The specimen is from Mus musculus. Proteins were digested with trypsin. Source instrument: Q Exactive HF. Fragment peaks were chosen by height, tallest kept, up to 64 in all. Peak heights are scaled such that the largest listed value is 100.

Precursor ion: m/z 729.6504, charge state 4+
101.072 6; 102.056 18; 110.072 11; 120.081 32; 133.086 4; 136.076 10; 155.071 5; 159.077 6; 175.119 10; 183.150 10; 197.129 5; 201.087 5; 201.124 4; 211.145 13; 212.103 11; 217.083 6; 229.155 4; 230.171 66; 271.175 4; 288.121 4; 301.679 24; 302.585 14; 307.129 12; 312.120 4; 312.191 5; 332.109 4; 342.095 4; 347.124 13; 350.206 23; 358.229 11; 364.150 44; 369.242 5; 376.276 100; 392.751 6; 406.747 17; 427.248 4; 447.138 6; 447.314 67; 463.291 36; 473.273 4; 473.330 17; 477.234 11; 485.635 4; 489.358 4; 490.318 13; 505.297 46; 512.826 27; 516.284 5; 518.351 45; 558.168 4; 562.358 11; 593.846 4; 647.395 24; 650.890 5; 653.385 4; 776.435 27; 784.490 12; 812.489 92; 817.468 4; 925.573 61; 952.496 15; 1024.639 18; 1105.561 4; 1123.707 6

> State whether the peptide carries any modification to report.
Yes - a TMT 6/10/11-plex tag on the N-terminus and a TMT 6/10/11-plex tag on K23.

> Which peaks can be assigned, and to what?
376.276 = y1 +K[TMT6plex], 447.314 = y2 +A, 518.351 = y3 +A, 647.395 = y4 +E, 776.435 = y5 +E, 1105.561 = y8 +DDV, 358.229 = b1 +[TMT6plex]-Q, 505.297 = b2 +F, 812.489 = b5 +PPI, 925.573 = b6 +L, 1024.639 = b7 +V, 1123.707 = b8 +V, 784.490 = a5, 159.077 = int(AS), 183.150 = int(PI-CO), 201.087 = int(AE), 211.145 = int(PI), 217.083 = int(ES), 288.121 = int(SAE), 332.109 = int(SED), 447.138 = int(SEDD), 101.072 = imm Q, 102.056 = imm E, 120.081 = imm F, 230.171 = tag ion

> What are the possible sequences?
[TMT6plex]-QFPPILVVLASAESEDDVEEAAK[TMT6plex]
Conf.: 0.99

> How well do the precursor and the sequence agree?
theoretical_mz=729.6468; error=+4.9 ppm.